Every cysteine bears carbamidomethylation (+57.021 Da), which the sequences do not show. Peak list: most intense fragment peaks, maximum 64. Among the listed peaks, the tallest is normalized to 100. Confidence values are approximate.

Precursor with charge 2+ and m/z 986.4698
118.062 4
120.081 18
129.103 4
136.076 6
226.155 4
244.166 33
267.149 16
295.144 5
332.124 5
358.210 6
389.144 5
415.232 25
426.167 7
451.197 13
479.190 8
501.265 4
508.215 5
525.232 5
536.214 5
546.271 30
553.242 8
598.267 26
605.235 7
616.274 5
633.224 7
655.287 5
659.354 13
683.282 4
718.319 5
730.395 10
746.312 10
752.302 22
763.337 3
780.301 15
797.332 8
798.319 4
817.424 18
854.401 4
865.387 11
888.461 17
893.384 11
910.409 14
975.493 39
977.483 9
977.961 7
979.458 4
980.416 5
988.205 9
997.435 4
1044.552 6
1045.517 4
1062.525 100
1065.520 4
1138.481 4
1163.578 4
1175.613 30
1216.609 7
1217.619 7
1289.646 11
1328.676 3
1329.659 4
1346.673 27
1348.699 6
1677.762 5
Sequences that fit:
1. FFD[-18.0106]SFGNLSSASAIMGNPK - 0.80
2. FFDS[-18.0106]FGNLSSASAIMGNPK - 0.05
The site of the modification is ambiguous.
Observed mass: 1970.925 Da
Explained peaks under the best match:
* 120.081 = imm. F
* 129.103 = y1-H2O
* 226.155 = y2-H2O
* 244.166 = y2
* 267.149 = a2
* 295.144 = b2
* 332.124 = internal-FD[-18.0106]S
* 358.210 = y3
* 389.144 = internal-D[-18.0106]SFG
* 415.232 = y4
* 451.197 = a4
* 479.190 = b4
* 546.271 = y5
* 655.287 = a6
* 659.354 = y6
* 683.282 = b6
* 730.395 = y7
* 780.301 = b7-NH3
* 797.332 = b7
* 817.424 = y8
* 888.461 = y9
* 893.384 = b8-NH3
* 910.409 = b8
* 975.493 = y10
* 977.961 = p-NH3 2+
* 980.416 = b9-NH3
* 997.435 = b9
* 1062.525 = y11
* 1138.481 = b11-NH3
* 1175.613 = y12
* 1289.646 = y13
* 1329.659 = y14-NH3
* 1346.673 = y14

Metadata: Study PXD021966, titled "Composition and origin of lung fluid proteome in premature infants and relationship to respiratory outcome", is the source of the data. The sample comes from Homo sapiens. Recorded for this sample: material: tracheal aspirate; clinical group: intubated premature infant with lung injury. The protease used was trypsin. Setup: Q Exactive, HCD.